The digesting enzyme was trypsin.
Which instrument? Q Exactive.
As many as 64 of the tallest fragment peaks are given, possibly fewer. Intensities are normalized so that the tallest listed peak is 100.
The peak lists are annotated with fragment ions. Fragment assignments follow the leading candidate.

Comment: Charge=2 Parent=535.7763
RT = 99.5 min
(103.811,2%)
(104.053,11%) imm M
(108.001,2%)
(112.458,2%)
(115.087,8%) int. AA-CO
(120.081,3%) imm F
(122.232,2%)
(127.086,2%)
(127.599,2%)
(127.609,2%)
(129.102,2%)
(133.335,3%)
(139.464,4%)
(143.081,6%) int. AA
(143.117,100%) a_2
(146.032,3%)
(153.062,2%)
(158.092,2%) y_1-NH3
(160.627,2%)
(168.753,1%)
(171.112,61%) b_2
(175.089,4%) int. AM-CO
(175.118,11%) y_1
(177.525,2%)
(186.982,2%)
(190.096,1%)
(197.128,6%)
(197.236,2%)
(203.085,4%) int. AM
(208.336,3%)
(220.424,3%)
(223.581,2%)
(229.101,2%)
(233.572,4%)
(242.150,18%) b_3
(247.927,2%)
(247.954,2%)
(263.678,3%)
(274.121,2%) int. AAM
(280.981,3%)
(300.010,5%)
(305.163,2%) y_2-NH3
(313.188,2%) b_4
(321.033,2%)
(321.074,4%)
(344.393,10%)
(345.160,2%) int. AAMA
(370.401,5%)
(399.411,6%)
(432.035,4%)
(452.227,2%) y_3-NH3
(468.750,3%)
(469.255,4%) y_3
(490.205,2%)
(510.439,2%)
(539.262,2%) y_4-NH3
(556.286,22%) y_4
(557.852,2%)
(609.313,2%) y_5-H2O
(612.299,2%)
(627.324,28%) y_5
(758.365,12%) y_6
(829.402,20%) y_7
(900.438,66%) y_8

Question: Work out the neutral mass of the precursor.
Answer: The m/z less the proton mass (1.00728), all multiplied by 2, is 1069.538 Da.

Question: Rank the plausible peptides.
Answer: AVAAMASFFR
Certainty: 99%

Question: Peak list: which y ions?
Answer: y1, y3, y4, y5, y6, y7 and y8.

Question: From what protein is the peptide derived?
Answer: Peptidyl-tRNA hydrolase (pth, P0A7D3, Escherichia coli), residues 74 to 83.

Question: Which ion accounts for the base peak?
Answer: The annotation at m/z 143.117 is a_2, which stands for the first 2 residues (AV), charge 1+, minus CO.